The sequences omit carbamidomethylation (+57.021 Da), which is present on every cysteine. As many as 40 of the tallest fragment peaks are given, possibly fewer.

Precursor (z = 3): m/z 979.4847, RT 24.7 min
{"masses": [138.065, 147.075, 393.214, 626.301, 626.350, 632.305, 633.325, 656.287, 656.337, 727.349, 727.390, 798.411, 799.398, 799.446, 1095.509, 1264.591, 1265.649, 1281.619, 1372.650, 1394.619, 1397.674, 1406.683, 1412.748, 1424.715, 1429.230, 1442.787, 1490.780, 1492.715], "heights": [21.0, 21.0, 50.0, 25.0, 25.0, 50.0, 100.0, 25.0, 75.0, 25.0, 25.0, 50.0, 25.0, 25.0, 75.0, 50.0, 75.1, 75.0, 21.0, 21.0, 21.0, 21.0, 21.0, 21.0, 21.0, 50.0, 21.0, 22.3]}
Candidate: ASEATQHEQISVAATFPIEQAAPESAPR
Conf.: about even
Measured neutral mass: 2935.432 Da
Interpreted peaks:
656.337,y6
798.411,y8
1265.649,y12
633.325,y12^2
1095.509,b10
1281.619,b12
1264.591,b12-NH3
632.305,b12-H2O^2

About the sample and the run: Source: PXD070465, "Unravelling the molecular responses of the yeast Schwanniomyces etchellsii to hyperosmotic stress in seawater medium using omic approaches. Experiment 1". Sample conditions: organism: Schwanniomyces etchellsii; strain: CECT 11406; material: yeast cells. Enzyme used for proteolysis: trypsin. The instrument in this experiment was TripleTOF 6600+.